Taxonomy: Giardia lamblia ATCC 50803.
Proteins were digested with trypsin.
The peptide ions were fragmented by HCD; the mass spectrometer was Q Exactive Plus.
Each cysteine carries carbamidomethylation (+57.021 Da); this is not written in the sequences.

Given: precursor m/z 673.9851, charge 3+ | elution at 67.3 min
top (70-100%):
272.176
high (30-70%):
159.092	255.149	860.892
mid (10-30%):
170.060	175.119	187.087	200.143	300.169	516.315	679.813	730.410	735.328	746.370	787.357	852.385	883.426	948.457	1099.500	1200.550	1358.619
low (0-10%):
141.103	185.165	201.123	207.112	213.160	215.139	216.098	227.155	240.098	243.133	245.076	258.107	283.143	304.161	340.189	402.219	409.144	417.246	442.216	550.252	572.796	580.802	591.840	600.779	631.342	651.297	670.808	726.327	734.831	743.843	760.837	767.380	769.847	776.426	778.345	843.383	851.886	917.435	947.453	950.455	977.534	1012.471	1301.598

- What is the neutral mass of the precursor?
  From (m/z − 1.00728) × 3 we get 2018.933 Da.

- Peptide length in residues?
  A total of 17 residues.

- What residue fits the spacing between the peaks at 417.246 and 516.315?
  The interval measures 99.069 and matches valine (V), residue mass 99.068.

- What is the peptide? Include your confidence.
  #1 WIFSQGTTSEHDDVIER (prob. 99%)

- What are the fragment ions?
  159.09 -> immonium W, 175.12 -> y1, 185.17 -> internal VI-CO, 213.16 -> internal VI, 215.14 -> internal IE-CO, 216.10 -> internal SQ, 243.13 -> internal IE, 272.18 -> a2, 300.17 -> b2, 304.16 -> y2, 417.25 -> y3, 442.22 -> y7++, 516.32 -> y4, 550.25 -> y9++, 600.78 -> y10++, 631.34 -> y5, 651.30 -> y11++, 670.81 -> y12-H2O++, 679.81 -> y12++, 734.83 -> y13-H2O++, 735.33 -> y13-NH3++, 743.84 -> y13++, 746.37 -> y6, 787.36 -> y14++, 851.89 -> y15-H2O++, 852.39 -> y15-NH3++, 860.89 -> y15++, 883.43 -> y7, 917.44 -> y16++, 1012.47 -> y8, 1099.50 -> y9, 1200.55 -> y10, 1301.60 -> y11, 1358.62 -> y12